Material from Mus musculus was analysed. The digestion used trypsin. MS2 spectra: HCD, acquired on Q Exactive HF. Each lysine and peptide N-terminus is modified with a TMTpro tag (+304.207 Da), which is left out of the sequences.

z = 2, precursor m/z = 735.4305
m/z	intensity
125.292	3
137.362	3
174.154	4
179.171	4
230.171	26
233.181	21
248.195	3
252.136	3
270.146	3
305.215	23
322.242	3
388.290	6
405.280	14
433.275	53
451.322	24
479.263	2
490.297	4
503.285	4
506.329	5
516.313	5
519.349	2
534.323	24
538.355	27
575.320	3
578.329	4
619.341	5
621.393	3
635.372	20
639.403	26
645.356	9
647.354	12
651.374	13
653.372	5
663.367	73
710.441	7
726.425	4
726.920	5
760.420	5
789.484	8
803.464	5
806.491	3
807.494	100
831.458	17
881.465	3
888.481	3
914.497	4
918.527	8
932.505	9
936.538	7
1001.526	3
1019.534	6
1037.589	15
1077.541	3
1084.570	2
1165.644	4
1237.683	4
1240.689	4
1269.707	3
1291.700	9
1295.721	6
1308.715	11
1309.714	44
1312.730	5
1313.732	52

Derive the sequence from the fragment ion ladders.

The precursor m/z of 735.4305 at charge 2+ translates to a neutral mass of 1468.846 Da.

y ions in order from the C-terminus, measured from water plus a proton (19.018):
y1 451.322: +432.304 = K(+304.21)
y2 538.355: +87.033 = S
y3 639.403: +101.048 = T
y4 710.441: +71.038 = A
y5 807.494: +97.053 = P
y6 936.538: +129.044 = E
y7 1037.589: +101.051 = T
From: last y ion; to: whole peptide (MH+); difference: 432.26 = Q with the terminal +304.21

b ladder, read from the N-terminal end, beginning with a proton (1.007):
b1 433.275: +432.268 = Q with the terminal +304.21
b2 534.323: +101.048 = T
b3 663.367: +129.044 = E
b4 760.420: +97.053 = P
b5 831.458: +71.038 = A
b6 932.505: +101.047 = T
b7 1019.534: +87.029 = S
(MH+ - H2O) less the final b ion: 432.31 = K(+304.21)

The peptide matched here is QTEPATSK; its mass is calculated as 1468.838 Da.

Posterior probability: 99%
Marked peaks:
mz,ion
451.32,y1+
538.36,y2+
639.40,y3+
710.44,y4+
807.49,y5+
936.54,y6+
1037.59,y7+
433.28,b1+
534.32,b2+
663.37,b3+
760.42,b4+
831.46,b5+
932.51,b6+
1019.53,b7+
621.39,y3-H2O+
789.48,y5-H2O+
918.53,y6-H2O+
516.31,b2-H2O+
645.36,b3-H2O+
914.50,b6-H2O+
1001.53,b7-H2O+
405.28,a1+
506.33,a2+
635.37,a3+
803.46,a5+
726.43,p-H2O++
726.92,p-NH3++
252.14,internal-PAT-H2O
270.15,internal-PAT
305.22,intact tag